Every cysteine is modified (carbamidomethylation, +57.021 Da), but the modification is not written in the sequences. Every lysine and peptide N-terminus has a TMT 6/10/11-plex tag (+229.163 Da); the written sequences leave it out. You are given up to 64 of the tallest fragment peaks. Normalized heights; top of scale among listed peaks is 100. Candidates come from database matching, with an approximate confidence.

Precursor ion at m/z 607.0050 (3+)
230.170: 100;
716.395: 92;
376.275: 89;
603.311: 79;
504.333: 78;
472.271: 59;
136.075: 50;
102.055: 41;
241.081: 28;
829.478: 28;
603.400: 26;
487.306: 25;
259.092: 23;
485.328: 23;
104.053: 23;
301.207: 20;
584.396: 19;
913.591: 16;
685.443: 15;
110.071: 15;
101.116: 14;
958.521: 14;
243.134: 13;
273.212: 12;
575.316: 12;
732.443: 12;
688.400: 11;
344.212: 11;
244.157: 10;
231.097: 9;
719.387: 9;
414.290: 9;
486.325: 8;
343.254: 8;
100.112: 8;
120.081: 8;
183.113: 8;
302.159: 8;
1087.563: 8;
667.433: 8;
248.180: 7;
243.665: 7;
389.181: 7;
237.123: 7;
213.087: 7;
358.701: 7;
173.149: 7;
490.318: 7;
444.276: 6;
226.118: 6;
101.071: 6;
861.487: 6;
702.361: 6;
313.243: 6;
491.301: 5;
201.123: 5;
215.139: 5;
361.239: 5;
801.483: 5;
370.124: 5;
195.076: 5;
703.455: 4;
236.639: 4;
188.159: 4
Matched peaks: {"y1": 376.28, "y2": 504.33, "y3": 603.40, "y4": 732.44, "y5": 861.49, "b1": 344.21, "b2": 472.27, "b3": 603.31, "b4": 716.40, "b5": 829.48, "b6": 958.52, "b7": 1087.56, "y2-H2O": 486.33, "y2-NH3": 487.31, "y2-NH3++": 244.16, "a2": 444.28, "a3": 575.32, "a4": 688.40, "a5": 801.48, "internal IE-CO": 215.14, "internal EE-CO": 231.10, "internal EE-H2O": 241.08, "internal IE": 243.13, "internal EE": 259.09, "imm. Q": 101.07, "imm. E": 102.06, "imm. M": 104.05, "tag ion": 230.17}
Leading candidate: NQMLIEEEVQK, confident
Modifications: only the fixed ones; Calculated mass: 1817.9963 Da; Matched intensity: 70%; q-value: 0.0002; From protein: Ubiquitin carboxyl-terminal hydrolase isozyme L5 (Uchl5, Q9WUP7); Species: Mus musculus; Residues whose order the peaks leave open: none

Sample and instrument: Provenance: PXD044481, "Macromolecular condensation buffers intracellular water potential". Species: Mus musculus. Recorded for this sample: material: primary lung fibroblasts; tmt channels: control, hypoosmotic, hyperosmotic, low temperature, high temperature (duplicates) mixed in one run. The sample was digested using trypsin. Mass spectrometer: Q Exactive. Fragmentation method: HCD.